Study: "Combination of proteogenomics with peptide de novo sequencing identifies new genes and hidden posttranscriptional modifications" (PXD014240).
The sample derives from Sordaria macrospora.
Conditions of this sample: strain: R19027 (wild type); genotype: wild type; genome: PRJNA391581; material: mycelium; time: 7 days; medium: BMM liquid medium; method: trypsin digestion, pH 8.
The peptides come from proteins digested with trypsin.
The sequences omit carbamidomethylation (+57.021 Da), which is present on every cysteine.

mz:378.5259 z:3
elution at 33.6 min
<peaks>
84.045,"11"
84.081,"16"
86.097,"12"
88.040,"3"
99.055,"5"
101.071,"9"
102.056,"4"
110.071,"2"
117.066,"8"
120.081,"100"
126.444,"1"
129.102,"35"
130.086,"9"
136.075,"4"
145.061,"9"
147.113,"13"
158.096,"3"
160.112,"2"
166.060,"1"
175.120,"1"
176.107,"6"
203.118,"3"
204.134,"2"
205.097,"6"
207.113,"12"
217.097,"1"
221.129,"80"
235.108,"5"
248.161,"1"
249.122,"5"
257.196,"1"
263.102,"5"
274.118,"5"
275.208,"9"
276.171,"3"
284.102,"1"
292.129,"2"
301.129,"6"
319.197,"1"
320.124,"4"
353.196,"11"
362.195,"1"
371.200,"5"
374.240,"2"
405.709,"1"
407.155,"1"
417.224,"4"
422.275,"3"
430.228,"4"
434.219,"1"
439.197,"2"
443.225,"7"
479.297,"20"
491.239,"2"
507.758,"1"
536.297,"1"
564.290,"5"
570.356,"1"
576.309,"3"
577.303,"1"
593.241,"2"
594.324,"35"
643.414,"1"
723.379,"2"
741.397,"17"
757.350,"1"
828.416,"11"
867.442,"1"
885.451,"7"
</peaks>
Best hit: TFGSFDGFKK
ID confidence: 99%
Elemental formula: C54H76N12O15
Monoisotopic mass: 1132.5553 Da
Share of listed intensity explained: 80%
Backbone bonds with an ion: 8 of 9
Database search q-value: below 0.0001
Organism: Sordaria macrospora
Order not shown by the fragments: T1-F2
Peak identities:
- 120.08: Imm-F
- 221.13: a2
- 129.10: y1-18
- 594.32: y5
- 479.30: y4
- 741.40: y6
- 84.08: Imm-K-17
- 147.11: y1
- 207.11: int(SF-28)
- 828.42: y7
- 145.06: int(GS)
- 275.21: y2
- 130.09: y1-17
- 117.07: int(GS-28)
- 885.45: y8
- 443.23: y8^2
- 205.10: int(FG)
- 249.12: b2
- 371.20: y6^2
- 263.10: int(FD)
- 274.12: int(FGS-18)
- 235.11: int(SF)
- 320.12: int(FDG)
- 276.17: int(FK)
- 88.04: Imm-D
- 576.31: y5-18
- 422.28: y3
- 723.38: y6-18
- 439.20: int(FGSF)
- 292.13: int(FGS)
- 217.10: int(SF-18)
- 407.16: int(GSFD)
- 257.20: y2-18
- 434.22: y8-18^2
- 362.20: y6-18^2
- 577.30: y5-17
- 405.71: y7-18^2
- 867.44: y8-18
- 507.76: y9-18^2